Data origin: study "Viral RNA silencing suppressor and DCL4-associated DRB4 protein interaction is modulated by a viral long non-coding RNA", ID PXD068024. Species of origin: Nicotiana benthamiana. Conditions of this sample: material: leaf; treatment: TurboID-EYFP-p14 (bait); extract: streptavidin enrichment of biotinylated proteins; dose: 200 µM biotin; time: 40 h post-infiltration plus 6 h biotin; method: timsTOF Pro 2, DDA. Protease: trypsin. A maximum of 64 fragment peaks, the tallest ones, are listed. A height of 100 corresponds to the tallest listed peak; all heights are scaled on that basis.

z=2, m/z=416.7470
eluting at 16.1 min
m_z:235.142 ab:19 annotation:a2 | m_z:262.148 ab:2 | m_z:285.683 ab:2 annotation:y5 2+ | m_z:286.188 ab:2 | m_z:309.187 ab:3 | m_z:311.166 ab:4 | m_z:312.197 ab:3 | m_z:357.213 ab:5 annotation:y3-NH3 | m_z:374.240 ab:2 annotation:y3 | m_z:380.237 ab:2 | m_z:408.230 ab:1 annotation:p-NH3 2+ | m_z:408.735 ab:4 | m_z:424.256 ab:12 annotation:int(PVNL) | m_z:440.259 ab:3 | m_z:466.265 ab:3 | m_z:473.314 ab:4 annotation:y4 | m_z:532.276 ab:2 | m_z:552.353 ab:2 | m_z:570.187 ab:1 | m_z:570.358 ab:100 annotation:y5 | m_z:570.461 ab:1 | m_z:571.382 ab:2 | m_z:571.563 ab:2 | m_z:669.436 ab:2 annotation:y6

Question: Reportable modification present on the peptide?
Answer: Nope.

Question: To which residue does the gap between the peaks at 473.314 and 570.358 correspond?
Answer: The peaks are 97.044 apart, matching proline (P) with residue mass 97.053.

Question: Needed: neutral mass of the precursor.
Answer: 831.479 Da, where the mass equals 2 times (m/z − 1.00728).

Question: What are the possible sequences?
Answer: YVPVNLK
Certainty: secure

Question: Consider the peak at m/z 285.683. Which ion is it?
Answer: The ion y5 2+ accounts for m/z 285.683: the last 5 residues (PVNLK), charge 2+.